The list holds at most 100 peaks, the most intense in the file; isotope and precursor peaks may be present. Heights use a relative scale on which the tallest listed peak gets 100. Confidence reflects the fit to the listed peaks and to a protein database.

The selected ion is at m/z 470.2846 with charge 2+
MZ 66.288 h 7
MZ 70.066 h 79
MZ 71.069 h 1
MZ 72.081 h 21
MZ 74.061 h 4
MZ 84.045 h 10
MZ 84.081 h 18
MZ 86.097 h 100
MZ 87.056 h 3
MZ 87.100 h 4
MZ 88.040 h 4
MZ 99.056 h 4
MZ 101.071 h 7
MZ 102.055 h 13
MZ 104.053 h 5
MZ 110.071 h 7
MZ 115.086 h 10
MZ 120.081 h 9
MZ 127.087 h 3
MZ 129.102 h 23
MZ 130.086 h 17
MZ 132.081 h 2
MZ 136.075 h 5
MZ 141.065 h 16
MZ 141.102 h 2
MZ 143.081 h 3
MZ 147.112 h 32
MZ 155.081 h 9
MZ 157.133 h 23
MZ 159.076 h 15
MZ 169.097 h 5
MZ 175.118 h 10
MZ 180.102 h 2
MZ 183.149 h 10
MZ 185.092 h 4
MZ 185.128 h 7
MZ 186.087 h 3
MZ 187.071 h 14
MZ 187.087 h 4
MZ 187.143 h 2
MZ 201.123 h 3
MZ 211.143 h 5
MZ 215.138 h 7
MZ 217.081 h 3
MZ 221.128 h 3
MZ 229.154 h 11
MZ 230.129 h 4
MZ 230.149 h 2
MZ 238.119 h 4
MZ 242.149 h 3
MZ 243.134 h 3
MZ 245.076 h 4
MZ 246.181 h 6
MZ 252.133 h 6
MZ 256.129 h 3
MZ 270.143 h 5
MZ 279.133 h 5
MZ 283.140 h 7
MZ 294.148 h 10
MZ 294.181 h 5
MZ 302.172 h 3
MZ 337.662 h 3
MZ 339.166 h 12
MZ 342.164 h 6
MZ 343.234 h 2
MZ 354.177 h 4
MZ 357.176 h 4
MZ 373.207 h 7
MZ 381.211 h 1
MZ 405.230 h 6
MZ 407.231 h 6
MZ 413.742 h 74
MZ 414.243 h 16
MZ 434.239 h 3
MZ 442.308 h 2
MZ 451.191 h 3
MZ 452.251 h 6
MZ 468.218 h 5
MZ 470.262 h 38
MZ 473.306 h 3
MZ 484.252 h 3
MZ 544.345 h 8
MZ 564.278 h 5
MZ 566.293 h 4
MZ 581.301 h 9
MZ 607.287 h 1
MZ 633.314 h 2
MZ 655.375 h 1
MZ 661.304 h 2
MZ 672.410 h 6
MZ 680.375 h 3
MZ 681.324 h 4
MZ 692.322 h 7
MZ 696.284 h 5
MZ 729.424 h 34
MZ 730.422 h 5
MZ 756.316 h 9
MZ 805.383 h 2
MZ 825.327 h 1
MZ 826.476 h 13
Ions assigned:
m/z 147.112: y1 +K
m/z 246.181: y2 +V
m/z 473.306: y4 +NL
m/z 544.345: y5 +A
m/z 729.424: y7 +GQ
m/z 826.476: y8 +P
m/z 413.742: y8 2+
m/z 211.143: b2 +LP
m/z 581.301: b6
m/z 129.102: y1-H2O
m/z 130.086: y1-NH3
m/z 229.154: y2-NH3
m/z 655.375: y6-NH3
m/z 405.230: y8-NH3 2+
m/z 564.278: b6-NH3
m/z 183.149: a2
m/z 127.087: internal-PG-CO
m/z 155.081: internal-PG
m/z 186.087: internal-GQ
m/z 283.140: internal-PGQ
m/z 354.177: internal-PGQA
m/z 468.218: internal-PGQAN
m/z 70.066: immonium P
m/z 72.081: immonium V
m/z 84.045: immonium Q-NH3
m/z 84.081: immonium K-NH3
m/z 86.097: immonium L/I
m/z 87.056: immonium N
m/z 101.071: immonium Q
m/z 71.069: immonium P isotope
m/z 87.100: immonium L/I isotope
m/z 414.243: y8 2+ isotope
m/z 730.422: y7 isotope
Best match: LPGQANLVK
Reliability: confident
Modified residues: none; Elemental formula: C42H74N12O12; Monoisotopic mass: 938.5549 Da; Mass error: -0.3 ppm; Backbone bonds with an ion: 7 of 8; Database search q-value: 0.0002; Measured neutral mass: 938.555 Da

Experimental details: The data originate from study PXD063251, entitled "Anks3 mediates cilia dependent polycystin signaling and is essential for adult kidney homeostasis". The sample was sourced from Mus musculus. Anti-Anks3 immunoprecipitation with Protein G magnetic beads; SDS-PAGE, 75 kDa band excised, in-gel reduction, alkylation and trypsin digestion; nanoACQUITY C18 nanoLC, Orbitrap HCD MS/MS, label-free quantitation, triplicate injections. Experimental condition: strain: Pkd1 flox/flox; Pax8rtTA; TetOCre; material: primary kidney cell culture; extract: anti-Anks3 immunoprecipitate, 75 kDa gel band. Proteins were subjected to digestion with trypsin. MS used: Q Exactive Plus.